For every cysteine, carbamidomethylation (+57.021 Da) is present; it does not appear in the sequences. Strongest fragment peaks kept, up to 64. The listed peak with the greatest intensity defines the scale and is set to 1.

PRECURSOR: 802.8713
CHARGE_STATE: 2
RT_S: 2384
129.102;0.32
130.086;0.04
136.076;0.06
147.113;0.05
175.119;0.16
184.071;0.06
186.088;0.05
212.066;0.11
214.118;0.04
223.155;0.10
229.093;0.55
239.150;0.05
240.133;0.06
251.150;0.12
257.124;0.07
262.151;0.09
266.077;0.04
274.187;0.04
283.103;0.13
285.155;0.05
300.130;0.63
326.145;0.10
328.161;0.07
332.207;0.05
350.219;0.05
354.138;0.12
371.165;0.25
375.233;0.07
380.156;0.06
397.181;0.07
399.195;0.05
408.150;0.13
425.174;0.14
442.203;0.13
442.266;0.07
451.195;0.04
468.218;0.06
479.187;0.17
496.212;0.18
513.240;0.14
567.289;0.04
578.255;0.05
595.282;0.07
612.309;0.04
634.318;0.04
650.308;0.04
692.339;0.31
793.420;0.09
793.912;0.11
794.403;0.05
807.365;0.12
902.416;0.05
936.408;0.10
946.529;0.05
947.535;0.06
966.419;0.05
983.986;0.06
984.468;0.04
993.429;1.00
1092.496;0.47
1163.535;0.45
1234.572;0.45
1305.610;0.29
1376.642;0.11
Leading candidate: NNAAAAVGEDGMETVR
Posterior probability: 99%
Monoisotopic mass: 1603.7260 Da
Error: +1.3 ppm
Share of listed intensity explained: 71%
Cleavages seen: 12 of 15
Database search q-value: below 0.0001
Order taken from the database: G11-E13
Fragment matches: y1 = 175.119, y2 = 274.187, y3 = 375.233, y6 = 692.339, y7 = 807.365, y8 = 936.408, y9 = 993.429, y10 = 1092.496, y11 = 1163.535, y12 = 1234.572, y13 = 1305.610, y14 = 1376.642, b2 = 229.093, b3 = 300.130, b4 = 371.165, b5 = 442.203, b6 = 513.240, b7 = 612.309, b2-NH3 = 212.066, b3-NH3 = 283.103, b4-NH3 = 354.138, b5-NH3 = 425.174, b6-NH3 = 496.212, b7-NH3 = 595.282, internal NA = 186.088, internal AAA = 214.118, internal NAA = 257.124, internal AAAA = 285.155, internal NAAA = 328.161

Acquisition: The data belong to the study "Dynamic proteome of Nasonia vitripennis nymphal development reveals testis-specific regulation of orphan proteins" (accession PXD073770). Material from Nasonia vitripennis was analysed. Peptides were produced with trypsin as the protease. Instrument | Q Exactive HF.